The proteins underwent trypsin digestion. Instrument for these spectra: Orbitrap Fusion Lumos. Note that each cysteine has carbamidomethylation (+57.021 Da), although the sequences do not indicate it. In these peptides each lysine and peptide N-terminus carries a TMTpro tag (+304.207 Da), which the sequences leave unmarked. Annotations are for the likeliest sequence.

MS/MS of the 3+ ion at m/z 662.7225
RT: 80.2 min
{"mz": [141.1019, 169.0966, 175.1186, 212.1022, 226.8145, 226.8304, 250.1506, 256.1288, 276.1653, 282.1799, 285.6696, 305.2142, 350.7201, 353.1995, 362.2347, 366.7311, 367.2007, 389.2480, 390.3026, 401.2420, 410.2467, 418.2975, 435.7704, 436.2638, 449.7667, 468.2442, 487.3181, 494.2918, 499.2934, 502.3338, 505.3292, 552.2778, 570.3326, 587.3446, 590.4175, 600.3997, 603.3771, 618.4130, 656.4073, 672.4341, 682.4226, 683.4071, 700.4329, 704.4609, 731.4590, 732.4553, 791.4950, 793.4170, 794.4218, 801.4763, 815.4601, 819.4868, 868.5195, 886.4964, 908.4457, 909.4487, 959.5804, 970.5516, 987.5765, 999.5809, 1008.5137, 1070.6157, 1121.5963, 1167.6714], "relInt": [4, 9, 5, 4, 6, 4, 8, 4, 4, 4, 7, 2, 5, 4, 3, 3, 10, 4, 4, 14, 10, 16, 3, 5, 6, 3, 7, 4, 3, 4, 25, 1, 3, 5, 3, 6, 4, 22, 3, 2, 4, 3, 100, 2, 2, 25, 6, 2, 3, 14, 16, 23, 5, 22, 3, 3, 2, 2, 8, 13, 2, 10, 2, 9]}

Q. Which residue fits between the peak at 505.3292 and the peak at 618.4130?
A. That is a gap of 113.0838, so it matches leucine or isoleucine (L/I) (residue mass 113.0841).

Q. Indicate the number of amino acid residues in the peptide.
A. The peptide has 16 residues.

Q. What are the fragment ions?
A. 141.1019 = int PA-CO; 169.0966 = int PA; 175.1186 = y1; 256.1288 = int SPA; 276.1653 = y2; 282.1799 = int PAL; 305.2142 = cleaved tag; 350.7201 = y6^2+; 389.2480 = y3; 390.3026 = a1; 418.2975 = b1; 468.2442 = int PALAD; 487.3181 = b2-H2O; 502.3338 = y4; 505.3292 = b2; 590.4175 = a3; 600.3997 = b3-H2O; 603.3771 = y5; 618.4130 = b3; 682.4226 = y6-H2O; 683.4071 = y6-NH3; 700.4329 = y6; 704.4609 = a4; 732.4553 = b4; 791.4950 = a5; 801.4763 = b5-H2O; 815.4601 = y7; 819.4868 = b5; 886.4964 = y8; 959.5804 = a7; 970.5516 = b7-NH3; 987.5765 = b7; 999.5809 = y9; 1070.6157 = y10; 1167.6714 = y11

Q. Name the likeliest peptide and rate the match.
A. ISINSPALADPTLITR (confidence 0.99)
Another precursor seems to contribute: GHAYMLVDQIFTER (3+), giving 499.2934 = b2; 552.2778 = y4; 570.3326 = b3; 793.4170 = y6; 908.4457 = y7